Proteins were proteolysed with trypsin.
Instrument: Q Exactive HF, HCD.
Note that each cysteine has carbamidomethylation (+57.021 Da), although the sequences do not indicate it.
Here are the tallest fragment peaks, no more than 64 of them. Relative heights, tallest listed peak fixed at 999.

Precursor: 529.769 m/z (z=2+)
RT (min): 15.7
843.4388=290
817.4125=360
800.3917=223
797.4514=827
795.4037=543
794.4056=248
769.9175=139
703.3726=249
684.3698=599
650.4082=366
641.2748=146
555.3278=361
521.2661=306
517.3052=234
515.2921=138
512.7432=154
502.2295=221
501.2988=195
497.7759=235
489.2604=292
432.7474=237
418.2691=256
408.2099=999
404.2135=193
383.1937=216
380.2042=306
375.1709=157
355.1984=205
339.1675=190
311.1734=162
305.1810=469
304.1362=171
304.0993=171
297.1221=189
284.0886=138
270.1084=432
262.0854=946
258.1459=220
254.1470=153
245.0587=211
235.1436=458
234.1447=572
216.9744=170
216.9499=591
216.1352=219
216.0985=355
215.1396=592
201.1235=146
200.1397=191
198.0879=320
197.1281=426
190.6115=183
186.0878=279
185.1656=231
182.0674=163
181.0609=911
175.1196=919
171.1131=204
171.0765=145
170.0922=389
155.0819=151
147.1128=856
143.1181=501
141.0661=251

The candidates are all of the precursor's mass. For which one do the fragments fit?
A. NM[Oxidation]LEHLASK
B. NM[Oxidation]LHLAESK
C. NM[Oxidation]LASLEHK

(A)

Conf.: 0.99
Assignments: 147.1128 y1; 234.1447 y2; 305.1810 y3; 418.2691 y4; 555.3278 y5; 684.3698 y6; 797.4514 y7; 262.0854 b2; 375.1709 b3; 641.2748 b5; 216.1352 y2-18; 201.1235 y4-17^2+; 198.0879 b2-64; 245.0587 b2-17; 311.1734 b3-64